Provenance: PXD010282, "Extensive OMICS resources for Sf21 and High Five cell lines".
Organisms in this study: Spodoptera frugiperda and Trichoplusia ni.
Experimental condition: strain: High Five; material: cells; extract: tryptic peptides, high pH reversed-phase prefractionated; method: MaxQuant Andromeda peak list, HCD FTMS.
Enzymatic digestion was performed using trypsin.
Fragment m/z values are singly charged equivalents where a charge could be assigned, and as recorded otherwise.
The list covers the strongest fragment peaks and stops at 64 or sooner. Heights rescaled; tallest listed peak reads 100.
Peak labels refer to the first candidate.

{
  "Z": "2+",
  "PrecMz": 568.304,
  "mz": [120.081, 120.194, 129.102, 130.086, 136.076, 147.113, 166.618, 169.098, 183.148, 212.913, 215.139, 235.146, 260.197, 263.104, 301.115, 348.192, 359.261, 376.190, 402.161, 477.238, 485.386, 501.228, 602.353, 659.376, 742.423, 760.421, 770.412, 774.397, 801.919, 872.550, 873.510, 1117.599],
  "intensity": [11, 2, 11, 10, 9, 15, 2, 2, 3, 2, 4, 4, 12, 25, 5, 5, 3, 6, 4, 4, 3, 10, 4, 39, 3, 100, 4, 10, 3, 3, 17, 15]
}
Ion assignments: 147.113 y1; 260.197 y2; 359.261 y3; 602.353 y5; 659.376 y6; 760.421 y7; 873.510 y8; 263.104 b2; 376.190 b3; 477.238 b4; 129.102 y1-H2O; 130.086 y1-NH3; 742.423 y7-H2O; 348.192 a3; 215.139 LT internal; 301.115 GNE internal; 402.161 TGNE internal; 136.076 imm Y
Putative peptide: (+27.99)-YALTGNEVLK
Chance of being right: 85%
Mods: formylation on the N-terminus | Chemical formula: C51H82N12O17 | Theoretical neutral mass: 1134.5921 Da | Explained intensity: 79% | Bonds covered: 7 of 9 | Neutral mass: 1134.593 Da